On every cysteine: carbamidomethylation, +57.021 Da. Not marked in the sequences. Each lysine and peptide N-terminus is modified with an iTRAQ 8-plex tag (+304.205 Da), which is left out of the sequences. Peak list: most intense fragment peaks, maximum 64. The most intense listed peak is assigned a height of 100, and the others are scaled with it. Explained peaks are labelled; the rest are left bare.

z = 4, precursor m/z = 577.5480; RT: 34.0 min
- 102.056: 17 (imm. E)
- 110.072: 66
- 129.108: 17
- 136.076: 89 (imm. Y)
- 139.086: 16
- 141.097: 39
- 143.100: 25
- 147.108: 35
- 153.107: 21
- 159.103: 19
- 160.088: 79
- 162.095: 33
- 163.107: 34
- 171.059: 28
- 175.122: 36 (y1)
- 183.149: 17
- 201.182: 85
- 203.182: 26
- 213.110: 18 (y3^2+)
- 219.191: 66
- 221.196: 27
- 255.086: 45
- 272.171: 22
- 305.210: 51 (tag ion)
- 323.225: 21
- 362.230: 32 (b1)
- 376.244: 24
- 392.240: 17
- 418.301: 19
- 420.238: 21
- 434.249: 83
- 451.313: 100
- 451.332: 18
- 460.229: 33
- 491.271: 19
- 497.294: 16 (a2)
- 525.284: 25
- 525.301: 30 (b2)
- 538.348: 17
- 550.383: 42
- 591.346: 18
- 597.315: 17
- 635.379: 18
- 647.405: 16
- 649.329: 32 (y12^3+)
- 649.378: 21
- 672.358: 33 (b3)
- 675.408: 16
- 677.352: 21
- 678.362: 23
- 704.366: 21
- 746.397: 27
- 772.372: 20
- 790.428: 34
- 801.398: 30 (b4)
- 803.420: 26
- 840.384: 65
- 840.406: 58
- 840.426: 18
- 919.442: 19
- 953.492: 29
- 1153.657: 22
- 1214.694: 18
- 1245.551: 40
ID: GYFEYIEEDKYSR, good, 90%
Formula: C92[13C]14H155N23[15N]2O32; Calculated mass: 2306.1680 Da; Precursor error: -2.2 ppm; From protein: Heterogeneous nuclear ribonucleoprotein U (Hnrnpu, Q3TWN5); Protein's organism: Mus musculus; Precursor neutral mass: 2306.163 Da

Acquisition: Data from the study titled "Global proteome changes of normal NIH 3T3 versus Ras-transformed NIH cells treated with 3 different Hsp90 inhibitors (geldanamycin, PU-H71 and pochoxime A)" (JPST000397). The origin of the sample is Mus musculus. The peptides come from proteins digested with trypsin. What were the spectra measured on? TripleTOF 5600.